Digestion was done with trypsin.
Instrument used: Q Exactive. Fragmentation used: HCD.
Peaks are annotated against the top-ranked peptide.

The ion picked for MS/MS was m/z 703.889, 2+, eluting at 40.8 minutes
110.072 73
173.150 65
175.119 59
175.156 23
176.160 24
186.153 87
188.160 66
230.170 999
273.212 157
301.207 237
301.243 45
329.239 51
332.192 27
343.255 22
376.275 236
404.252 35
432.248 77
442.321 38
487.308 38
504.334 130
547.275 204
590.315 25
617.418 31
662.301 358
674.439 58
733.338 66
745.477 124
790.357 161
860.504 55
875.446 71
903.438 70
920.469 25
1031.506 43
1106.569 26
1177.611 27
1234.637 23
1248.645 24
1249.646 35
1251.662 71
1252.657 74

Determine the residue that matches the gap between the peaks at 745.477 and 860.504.
The difference is 115.027, which corresponds to aspartate (D), residue mass 115.027.

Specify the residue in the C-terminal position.
Lysine, written K.

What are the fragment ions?
376.28 y1 +K(+229.16) | 504.33 y2 +Q | 617.42 y3 +L | 674.44 y4 +G | 745.48 y5 +A | 860.50 y6 +D | 1106.57 y8 +MD | 301.21 b1 +(+229.16)-A | 432.25 b2 +M | 547.28 b3 +D | 662.30 b4 +D | 733.34 b5 +A | 790.36 b6 +G | 903.44 b7 +L | 1031.51 b8 +Q | 487.31 y2-NH3 | 273.21 a1 | 404.25 a2 | 875.45 a7 | 230.17 intact tag

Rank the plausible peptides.
(+229.16)-AMDDAGLQK(+229.16)
Chance of being right: 0.99

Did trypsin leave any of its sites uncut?
It has none.

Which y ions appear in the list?
y1, y2, y3, y4, y5, y6 and y8.